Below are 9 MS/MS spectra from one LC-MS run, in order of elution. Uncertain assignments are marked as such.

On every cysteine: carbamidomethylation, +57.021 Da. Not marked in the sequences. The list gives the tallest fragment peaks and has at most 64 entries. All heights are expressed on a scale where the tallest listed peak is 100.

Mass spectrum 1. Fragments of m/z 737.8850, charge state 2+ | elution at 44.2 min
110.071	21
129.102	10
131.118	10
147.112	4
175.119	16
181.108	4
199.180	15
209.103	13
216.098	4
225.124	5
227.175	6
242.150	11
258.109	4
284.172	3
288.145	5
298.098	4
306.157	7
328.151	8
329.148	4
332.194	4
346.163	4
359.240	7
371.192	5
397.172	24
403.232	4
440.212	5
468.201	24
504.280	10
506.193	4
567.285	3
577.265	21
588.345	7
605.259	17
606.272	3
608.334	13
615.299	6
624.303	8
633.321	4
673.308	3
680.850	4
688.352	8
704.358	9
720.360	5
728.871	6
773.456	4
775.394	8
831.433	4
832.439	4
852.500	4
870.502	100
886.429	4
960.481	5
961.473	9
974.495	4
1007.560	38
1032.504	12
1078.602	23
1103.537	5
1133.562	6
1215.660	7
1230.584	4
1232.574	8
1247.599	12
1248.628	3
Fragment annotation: y1 175.119, y3 359.240, y7 773.456, y8 870.502, y9 1007.560, y9^2 504.280, y10 1078.602, y11 1215.660, y11^2 608.334, y12^2 688.352, b3 397.172, b4 468.201, b5 605.259, y8-H2O 852.500, a5 577.265, precursor-H2O^2 728.871, HA-CO internal 181.108, HA internal 209.103, CH internal 298.098, AHP internal 306.157, HAH internal 346.163, CHAH internal 506.193, imm. H 110.071
Potential peptides:
1. VCHAHPTIAEALR [99%]
Modified residues: only the fixed ones
Chemical formula: C63H103N21O18S
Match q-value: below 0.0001
Apparently also in the isolation window: LQEAEQAAETANAK, 2+, precursor 737.36. Ions: y1 147.112, b2 242.150, y3 332.194, b3 371.192, y4 403.232, y6 633.321, y7 704.358, y8 775.394, y11 1103.537, y12 1232.574

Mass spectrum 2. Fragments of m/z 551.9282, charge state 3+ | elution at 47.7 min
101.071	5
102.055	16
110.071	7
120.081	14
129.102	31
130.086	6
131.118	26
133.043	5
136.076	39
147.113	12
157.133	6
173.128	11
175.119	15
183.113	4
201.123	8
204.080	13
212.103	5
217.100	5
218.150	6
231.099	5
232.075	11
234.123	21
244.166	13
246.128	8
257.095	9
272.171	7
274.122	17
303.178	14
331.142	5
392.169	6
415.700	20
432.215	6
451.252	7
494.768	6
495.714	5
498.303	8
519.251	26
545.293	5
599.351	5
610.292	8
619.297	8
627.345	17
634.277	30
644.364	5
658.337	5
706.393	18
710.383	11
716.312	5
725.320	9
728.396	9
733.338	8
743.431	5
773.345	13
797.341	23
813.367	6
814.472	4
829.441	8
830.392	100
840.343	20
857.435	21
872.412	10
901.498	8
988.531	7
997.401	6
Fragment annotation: y1 175.119, y2 303.178, y3 432.215, y4 519.251, y5 634.277, y6 797.341, b4 498.303, b5 627.345, b6 728.396, b7 857.435, b2-NH3^2 120.081, b6-H2O 710.383, a5 599.351, a7 829.441, imm. Q 101.071, imm. E 102.055, imm. Y 136.076
Potential peptides:
1. VRELETEYDSEQR [99%]
Modified residues: none
Chemical formula: C68H108N20O28
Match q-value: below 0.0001

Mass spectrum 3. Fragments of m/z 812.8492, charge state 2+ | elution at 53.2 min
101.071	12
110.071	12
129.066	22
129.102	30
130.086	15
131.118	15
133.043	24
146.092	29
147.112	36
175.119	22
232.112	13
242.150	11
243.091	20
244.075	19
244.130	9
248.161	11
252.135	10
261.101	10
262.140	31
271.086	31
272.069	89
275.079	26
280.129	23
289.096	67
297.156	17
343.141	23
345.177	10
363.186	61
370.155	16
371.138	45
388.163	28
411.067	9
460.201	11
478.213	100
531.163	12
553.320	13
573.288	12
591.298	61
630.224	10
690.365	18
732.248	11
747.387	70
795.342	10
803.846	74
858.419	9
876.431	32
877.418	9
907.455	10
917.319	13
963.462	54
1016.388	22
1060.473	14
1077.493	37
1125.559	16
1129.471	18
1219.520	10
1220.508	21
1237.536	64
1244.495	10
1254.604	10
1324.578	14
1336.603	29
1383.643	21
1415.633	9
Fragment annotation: y1 147.112, y2 262.140, y3 363.186, y4 478.213, y5 591.298, y6 690.365, y7 747.387, y8 876.431, y9 963.462, y11 1237.536, y12 1336.603, b2 289.096, b3 388.163, y1-H2O 129.102, y1-NH3 130.086, y2-H2O 244.130, y3-H2O 345.177, y4-H2O 460.201, y5-H2O 573.288, y8-H2O 858.419, y10-NH3 1060.473, y11-H2O 1219.520, y11-NH3 1220.508, b2-H2O 271.086, b2-NH3 272.069, b3-H2O 370.155, b3-NH3 371.138, b4-NH3 531.163, b6-NH3 732.248, b8-H2O 917.319, b9-H2O 1016.388, b10-H2O 1129.471, b11-H2O 1244.495, a1 101.071, a2 261.101, precursor-H2O^2 803.846, CN internal 275.079, imm. C(cam) 133.043
Potential peptides:
1. QCVCNSEGVIDTDK [99%]
Modified residues: only the fixed ones
Chemical formula: C63H105N19O27S2
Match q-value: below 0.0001

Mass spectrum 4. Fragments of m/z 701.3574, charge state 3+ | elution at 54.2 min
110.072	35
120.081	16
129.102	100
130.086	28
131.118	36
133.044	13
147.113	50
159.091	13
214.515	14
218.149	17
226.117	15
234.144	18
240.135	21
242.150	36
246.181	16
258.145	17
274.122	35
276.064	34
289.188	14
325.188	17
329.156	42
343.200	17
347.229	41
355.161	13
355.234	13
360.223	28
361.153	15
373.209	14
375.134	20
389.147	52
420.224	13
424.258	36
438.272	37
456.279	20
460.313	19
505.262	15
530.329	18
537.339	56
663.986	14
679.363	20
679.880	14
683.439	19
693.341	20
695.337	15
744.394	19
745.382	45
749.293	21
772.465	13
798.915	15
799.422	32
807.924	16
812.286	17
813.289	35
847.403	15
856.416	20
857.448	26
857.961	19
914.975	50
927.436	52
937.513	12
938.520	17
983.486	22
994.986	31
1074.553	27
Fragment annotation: y1 147.113, y2 218.149, y3 289.188, y4 360.223, y6 530.329, y8 772.465, y16^2 807.924, y17^2 857.448, y18^2 914.975, y19^2 994.986, b2 274.122, b3 389.147, y1-H2O 129.102, y1-NH3 130.086, y4-NH3 343.200, y16-H2O^2 798.915, a3 361.153, AVA internal 242.150, CDV internal 375.134, imm. C(cam) 133.044
Potential peptides:
1. ICDVQEGDKADVNKAVAAAK [99%]
Modified residues: only the fixed ones
Chemical formula: C87H148N26O32S
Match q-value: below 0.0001

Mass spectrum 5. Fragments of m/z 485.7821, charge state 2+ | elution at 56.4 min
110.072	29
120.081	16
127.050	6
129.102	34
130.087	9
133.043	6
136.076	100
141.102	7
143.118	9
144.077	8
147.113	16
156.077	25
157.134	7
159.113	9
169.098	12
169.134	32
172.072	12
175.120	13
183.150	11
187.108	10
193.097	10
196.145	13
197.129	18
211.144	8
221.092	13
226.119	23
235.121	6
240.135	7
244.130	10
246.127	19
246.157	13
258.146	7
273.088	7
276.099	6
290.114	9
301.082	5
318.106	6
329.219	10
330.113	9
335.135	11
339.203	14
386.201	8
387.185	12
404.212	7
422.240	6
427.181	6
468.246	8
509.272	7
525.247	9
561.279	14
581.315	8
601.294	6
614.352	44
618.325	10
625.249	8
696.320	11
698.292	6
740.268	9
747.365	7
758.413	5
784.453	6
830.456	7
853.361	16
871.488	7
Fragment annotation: y1 147.113, y3 404.212, y5 614.352, y7 784.453, y8 871.488, b2 187.108, b3 244.130, y1-H2O 129.102, y1-NH3 130.087, y2-H2O 258.146, y3-H2O 386.201, y3-NH3 387.185, b2-H2O 169.098, b3-H2O 226.119, b4-H2O 339.203, a2 159.113, PIQE internal 468.246
Potential peptides:
1. VSGIPIQEK [99%]
Modified residues: none
Chemical formula: C43H75N11O14
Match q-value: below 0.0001

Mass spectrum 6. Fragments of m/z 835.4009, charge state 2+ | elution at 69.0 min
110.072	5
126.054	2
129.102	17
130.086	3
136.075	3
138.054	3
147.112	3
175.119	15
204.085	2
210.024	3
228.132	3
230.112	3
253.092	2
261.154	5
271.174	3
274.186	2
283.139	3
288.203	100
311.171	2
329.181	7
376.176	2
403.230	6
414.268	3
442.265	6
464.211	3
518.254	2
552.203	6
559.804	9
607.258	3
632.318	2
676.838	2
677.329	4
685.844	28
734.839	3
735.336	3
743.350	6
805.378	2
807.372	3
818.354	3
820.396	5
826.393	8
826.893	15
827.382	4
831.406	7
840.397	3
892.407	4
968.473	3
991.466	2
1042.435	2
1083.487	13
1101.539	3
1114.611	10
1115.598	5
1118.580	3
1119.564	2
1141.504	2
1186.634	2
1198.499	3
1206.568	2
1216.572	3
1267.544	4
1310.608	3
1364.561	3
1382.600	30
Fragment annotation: y1 147.112, y2 261.154, y3 376.176, y8 892.407, y9 991.466, y10 1119.564, y11 1206.568, b4 464.211, y1-H2O 129.102, y1-NH3 130.086, y7-H2O 743.350, y10-H2O 1101.539, b3-H2O 283.139, precursor-H2O^2 826.393, precursor-NH3^2 826.893, imm. Y 136.075
Potential peptides:
1. DGKYSQVMSNALDNK [90%]
Modified residues: none
Chemical formula: C69H112N20O26S
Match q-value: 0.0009

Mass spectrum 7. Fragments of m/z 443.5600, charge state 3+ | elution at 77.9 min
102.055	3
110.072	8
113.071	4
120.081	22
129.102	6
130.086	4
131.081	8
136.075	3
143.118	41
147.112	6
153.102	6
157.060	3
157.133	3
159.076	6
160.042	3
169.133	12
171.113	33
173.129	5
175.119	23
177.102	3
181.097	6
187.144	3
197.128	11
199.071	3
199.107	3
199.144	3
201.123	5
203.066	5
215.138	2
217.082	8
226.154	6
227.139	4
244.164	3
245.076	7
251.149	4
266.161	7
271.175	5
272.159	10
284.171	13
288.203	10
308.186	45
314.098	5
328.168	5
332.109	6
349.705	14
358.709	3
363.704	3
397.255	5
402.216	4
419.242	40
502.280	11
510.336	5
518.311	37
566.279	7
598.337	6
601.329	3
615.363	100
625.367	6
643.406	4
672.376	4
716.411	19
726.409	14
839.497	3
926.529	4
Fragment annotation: y1 147.112, y2 284.171, y3 397.255, y4 510.336, y5 625.367, y6 726.409, y6^2 363.704, y7 839.497, y8 926.529, b2 159.076, y1-H2O 129.102, y1-NH3 130.086, y2-H2O 266.161, a2 131.081, imm. E 102.055, imm. H 110.072
Potential peptides:
1. ASDESLTDILHK [90%]
Modified residues: none
Chemical formula: C56H93N15O22
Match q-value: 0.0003

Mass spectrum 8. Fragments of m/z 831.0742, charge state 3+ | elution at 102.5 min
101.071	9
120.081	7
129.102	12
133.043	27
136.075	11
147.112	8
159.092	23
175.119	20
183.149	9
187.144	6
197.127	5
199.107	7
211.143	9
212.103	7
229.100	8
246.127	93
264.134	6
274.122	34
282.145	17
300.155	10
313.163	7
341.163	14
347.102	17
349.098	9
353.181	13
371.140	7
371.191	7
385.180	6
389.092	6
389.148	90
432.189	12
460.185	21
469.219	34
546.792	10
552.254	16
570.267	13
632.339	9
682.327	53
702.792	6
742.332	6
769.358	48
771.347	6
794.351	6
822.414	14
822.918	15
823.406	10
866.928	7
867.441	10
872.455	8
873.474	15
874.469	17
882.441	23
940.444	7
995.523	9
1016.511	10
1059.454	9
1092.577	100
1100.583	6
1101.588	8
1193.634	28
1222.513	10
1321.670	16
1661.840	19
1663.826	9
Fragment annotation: y1 175.119, y6 682.327, y7 769.358, y7^2 385.180, y8 882.441, y9 995.523, y10 1092.577, y10^2 546.792, y11 1193.634, y12 1321.670, y15 1661.840, y19^2 1016.511, b2 274.122, b3 389.148, b4 460.185, y15-H2O^2 822.414, y15-NH3^2 822.918, b3-H2O 371.140, a1 133.043, a2 246.127, a4 432.189, PL-CO internal 183.149, PT internal 199.107, PL internal 211.143, LDA internal 300.155, APTT internal 371.191, PGWQ internal 469.219, PGWQT internal 570.267, imm. Q 101.071, imm. W 159.092
Potential peptides:
1. CLDAPTTAPGWQTPLLSPGHTDR [99%]
Modified residues: only the fixed ones
Chemical formula: C108H167N31O35S
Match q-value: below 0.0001

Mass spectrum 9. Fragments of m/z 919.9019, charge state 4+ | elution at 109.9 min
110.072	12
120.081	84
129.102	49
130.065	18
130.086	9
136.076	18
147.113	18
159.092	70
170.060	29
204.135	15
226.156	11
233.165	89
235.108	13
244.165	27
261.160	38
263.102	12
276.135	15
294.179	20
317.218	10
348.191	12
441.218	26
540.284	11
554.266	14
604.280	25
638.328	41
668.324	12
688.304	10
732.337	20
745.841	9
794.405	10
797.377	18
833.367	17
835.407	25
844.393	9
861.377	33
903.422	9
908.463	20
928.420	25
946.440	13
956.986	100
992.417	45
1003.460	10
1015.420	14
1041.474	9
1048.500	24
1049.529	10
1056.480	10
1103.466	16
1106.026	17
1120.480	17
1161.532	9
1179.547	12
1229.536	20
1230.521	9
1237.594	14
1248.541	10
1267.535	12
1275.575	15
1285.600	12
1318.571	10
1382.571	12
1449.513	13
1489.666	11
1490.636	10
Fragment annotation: y1 147.113, y2 244.165, y13^2 794.405, y15^2 908.463, y16^2 956.986, y16^3 638.328, b2 226.156, b12 1449.513, y1-H2O 129.102, y1-NH3 130.086, y18-NH3^2 1106.026, PPMID internal 554.266, imm. F 120.081, imm. W 159.092
Potential peptides:
1. KPDDWDDEM[+15.9949]DGEWEPPMIDNPEFKGEWKPK [60%]
2. something else [40%]

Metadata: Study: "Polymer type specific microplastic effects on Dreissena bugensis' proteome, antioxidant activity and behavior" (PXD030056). Species: Dreissena rostriformis bugensis. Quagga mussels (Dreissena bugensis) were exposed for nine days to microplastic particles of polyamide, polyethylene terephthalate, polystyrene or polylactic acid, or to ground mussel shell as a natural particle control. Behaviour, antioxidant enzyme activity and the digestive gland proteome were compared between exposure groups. Conditions of this sample: material: digestive gland. The digestion used trypsin. The mass spectrometer used for acquisition was Q Exactive HF-X.